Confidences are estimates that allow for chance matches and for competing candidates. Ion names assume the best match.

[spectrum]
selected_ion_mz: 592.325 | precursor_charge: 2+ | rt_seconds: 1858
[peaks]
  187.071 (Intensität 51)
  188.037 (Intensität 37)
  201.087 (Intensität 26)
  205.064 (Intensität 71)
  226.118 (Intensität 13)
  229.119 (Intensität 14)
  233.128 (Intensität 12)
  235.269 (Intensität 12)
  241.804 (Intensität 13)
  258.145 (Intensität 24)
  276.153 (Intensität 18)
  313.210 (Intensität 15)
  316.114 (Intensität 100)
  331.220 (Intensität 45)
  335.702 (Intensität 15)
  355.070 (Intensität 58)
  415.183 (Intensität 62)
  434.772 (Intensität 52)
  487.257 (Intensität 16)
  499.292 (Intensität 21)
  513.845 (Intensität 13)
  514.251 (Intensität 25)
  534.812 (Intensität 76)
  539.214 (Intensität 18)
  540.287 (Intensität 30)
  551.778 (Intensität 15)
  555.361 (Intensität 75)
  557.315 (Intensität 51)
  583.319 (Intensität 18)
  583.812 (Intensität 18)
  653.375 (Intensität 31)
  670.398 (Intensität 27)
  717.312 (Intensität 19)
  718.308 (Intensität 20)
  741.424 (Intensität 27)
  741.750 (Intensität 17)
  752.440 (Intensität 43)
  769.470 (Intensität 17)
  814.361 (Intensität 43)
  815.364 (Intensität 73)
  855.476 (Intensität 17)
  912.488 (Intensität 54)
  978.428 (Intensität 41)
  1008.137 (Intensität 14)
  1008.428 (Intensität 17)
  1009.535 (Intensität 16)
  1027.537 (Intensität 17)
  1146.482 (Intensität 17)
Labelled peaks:
* 187.071 = b2
* 201.087 = int AE
* 229.119 = int EV
* 313.210 = y2-H2O
* 316.114 = b3
* 331.220 = y2
* 335.702 = y5^2
* 415.183 = b4
* 434.772 = y7^2
* 499.292 = y8^2
* 514.251 = b5
* 534.812 = y9^2
* 540.287 = y4-NH3
* 557.315 = y4
* 583.319 = precursor-H2O^2
* 583.812 = precursor-NH3^2
* 653.375 = y5-NH3
* 670.398 = y5
* 752.440 = y6-NH3
* 769.470 = y6
* 1009.535 = b9
Sequences that fit:
- DAEVVLPERR - 99%
Molecular formula: C50H86N16O17
Theoretical neutral mass: 1182.6357 Da
Matched intensity: 49%
Bond coverage: 8 of 9
From protein: Transcriptional regulator, ArsR family (CT1654, Q8KBX8)
Organism: Chlorobaculum tepidum
Neutral mass: 1182.635 Da
Residues whose order the peaks leave open: P7-E8

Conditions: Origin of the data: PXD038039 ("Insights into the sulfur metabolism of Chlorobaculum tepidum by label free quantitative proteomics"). The sample analysed here came from Chlorobaculum tepidum TLS. Recorded for this sample: material: extracellular sulfur globules; time: 40 hours post incubation. The sample was digested using trypsin. Acquired with HCD fragmentation.